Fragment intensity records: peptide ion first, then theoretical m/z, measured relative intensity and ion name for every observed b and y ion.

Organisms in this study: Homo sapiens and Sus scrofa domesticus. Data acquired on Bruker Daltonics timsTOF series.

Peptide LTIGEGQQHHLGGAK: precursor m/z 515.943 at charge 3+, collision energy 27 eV
332.193 47 y4
488.260 49 y9++
516.770 74 y10++
581.292 100 y11++
582.336 9 y6
609.802 76 y12++
666.344 63 y13++
716.868 48 y14++
719.395 32 y7
847.453 17 y8
1032.533 6 y10

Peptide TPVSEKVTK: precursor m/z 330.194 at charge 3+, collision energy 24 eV
248.160 100 y2
298.176 94 b3
347.229 37 y3
385.208 23 b4
395.737 90 y7++
444.263 46 y8++
475.324 35 y4
604.366 34 y5
691.398 76 y6
790.467 58 y7

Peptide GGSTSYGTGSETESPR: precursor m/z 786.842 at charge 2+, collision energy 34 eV
359.204 70 y3
390.162 56 b5
488.246 93 y4
553.225 55 b6
589.294 98 y5
610.247 61 b7
711.294 88 b8
768.316 100 b9
805.369 81 y7
855.348 95 b10
862.390 66 y8
963.438 66 y9
1020.459 64 y10
1183.523 51 y11